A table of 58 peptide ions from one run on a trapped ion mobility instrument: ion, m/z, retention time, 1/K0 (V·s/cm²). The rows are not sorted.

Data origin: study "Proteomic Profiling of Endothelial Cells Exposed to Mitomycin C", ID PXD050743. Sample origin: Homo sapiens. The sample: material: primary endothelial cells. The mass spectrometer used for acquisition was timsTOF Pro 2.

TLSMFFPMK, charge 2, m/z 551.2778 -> 1/K0 0.857, RT 51.2 min
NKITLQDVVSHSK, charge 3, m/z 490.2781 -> 1/K0 0.816, RT 18.7 min
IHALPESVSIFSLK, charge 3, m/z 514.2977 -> 1/K0 0.844, RT 47.6 min
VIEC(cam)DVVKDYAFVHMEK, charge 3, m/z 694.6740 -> 1/K0 0.962, RT 35.8 min
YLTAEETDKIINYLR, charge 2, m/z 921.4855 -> 1/K0 1.145, RT 46.3 min
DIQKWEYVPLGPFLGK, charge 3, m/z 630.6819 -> 1/K0 0.912, RT 57.0 min
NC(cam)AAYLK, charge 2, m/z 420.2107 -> 1/K0 0.795, RT 9.9 min
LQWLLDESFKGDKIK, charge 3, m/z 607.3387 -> 1/K0 0.869, RT 41.2 min
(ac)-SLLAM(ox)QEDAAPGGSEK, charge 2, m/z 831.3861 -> 1/K0 1.047, RT 18.4 min
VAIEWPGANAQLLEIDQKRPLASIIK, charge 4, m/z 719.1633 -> 1/K0 0.945, RT 55.3 min
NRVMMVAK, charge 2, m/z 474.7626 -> 1/K0 0.845, RT 9.5 min
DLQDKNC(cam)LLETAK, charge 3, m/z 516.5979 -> 1/K0 0.792, RT 19.6 min
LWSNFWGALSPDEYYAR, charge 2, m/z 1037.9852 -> 1/K0 1.177, RT 59.5 min
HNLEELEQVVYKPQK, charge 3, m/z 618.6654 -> 1/K0 0.916, RT 30.0 min
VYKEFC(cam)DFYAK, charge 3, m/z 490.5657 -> 1/K0 0.819, RT 25.2 min
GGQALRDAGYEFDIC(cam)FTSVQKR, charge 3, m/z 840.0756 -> 1/K0 1.056, RT 40.1 min
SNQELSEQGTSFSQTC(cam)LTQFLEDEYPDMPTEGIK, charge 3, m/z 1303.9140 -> 1/K0 1.146, RT 58.4 min
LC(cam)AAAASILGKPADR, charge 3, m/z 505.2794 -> 1/K0 0.877, RT 25.0 min
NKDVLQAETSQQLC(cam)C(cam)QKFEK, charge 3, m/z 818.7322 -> 1/K0 0.945, RT 20.2 min
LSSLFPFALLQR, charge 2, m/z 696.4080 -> 1/K0 0.990, RT 61.8 min
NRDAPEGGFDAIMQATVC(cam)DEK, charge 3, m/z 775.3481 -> 1/K0 1.018, RT 40.6 min
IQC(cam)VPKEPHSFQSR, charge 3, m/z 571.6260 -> 1/K0 0.869, RT 11.8 min
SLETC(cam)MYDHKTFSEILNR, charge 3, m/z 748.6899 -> 1/K0 0.970, RT 35.9 min
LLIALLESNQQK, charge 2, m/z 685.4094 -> 1/K0 1.039, RT 47.7 min
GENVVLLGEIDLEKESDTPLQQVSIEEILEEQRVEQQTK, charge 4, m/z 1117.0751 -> 1/K0 1.247, RT 59.4 min
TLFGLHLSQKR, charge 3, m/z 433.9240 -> 1/K0 0.745, RT 25.5 min
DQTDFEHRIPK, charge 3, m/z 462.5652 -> 1/K0 0.727, RT 14.2 min
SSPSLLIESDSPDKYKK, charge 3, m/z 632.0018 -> 1/K0 0.870, RT 20.6 min
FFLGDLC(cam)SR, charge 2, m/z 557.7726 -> 1/K0 0.894, RT 41.0 min
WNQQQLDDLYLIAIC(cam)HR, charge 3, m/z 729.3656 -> 1/K0 0.946, RT 54.8 min
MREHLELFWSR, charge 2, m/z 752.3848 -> 1/K0 1.031, RT 33.9 min
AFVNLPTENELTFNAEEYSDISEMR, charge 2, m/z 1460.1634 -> 1/K0 1.363, RT 56.8 min
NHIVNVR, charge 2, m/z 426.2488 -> 1/K0 0.819, RT 7.7 min
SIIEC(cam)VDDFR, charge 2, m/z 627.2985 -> 1/K0 0.919, RT 35.4 min
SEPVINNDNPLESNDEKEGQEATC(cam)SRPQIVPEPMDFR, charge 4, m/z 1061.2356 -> 1/K0 1.058, RT 41.8 min
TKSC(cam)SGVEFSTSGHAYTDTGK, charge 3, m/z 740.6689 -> 1/K0 0.999, RT 12.8 min
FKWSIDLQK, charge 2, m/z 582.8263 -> 1/K0 0.914, RT 34.6 min
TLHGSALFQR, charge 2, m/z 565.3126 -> 1/K0 0.889, RT 16.7 min
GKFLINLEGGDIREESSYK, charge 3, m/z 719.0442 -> 1/K0 0.990, RT 33.9 min
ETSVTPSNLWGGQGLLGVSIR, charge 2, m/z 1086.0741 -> 1/K0 1.219, RT 56.9 min
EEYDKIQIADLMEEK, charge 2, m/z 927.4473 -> 1/K0 1.144, RT 40.2 min
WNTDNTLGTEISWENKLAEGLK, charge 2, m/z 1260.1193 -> 1/K0 1.315, RT 52.0 min
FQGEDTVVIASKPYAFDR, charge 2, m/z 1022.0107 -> 1/K0 1.210, RT 34.0 min
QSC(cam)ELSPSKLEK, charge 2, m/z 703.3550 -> 1/K0 0.982, RT 12.9 min
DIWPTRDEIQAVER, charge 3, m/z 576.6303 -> 1/K0 0.794, RT 35.7 min
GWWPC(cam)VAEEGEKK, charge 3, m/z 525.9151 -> 1/K0 0.783, RT 31.3 min
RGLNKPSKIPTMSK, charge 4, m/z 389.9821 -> 1/K0 0.747, RT 10.3 min
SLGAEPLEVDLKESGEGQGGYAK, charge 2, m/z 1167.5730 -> 1/K0 1.325, RT 32.1 min
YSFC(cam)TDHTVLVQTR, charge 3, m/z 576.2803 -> 1/K0 0.842, RT 26.1 min
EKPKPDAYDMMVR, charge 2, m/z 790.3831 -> 1/K0 1.026, RT 16.9 min
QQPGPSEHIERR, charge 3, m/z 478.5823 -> 1/K0 0.782, RT 6.6 min
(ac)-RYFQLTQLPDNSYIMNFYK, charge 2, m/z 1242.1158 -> 1/K0 1.317, RT 61.4 min
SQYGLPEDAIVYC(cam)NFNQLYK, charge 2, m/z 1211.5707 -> 1/K0 1.267, RT 53.1 min
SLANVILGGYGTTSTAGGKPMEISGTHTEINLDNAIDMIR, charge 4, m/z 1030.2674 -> 1/K0 1.220, RT 58.2 min
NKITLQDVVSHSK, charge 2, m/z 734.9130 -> 1/K0 1.018, RT 18.8 min
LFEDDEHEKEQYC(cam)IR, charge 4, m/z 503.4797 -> 1/K0 0.827, RT 18.2 min
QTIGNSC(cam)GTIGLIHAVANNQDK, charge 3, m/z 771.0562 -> 1/K0 1.032, RT 33.0 min
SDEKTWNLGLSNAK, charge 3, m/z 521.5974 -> 1/K0 0.797, RT 24.1 min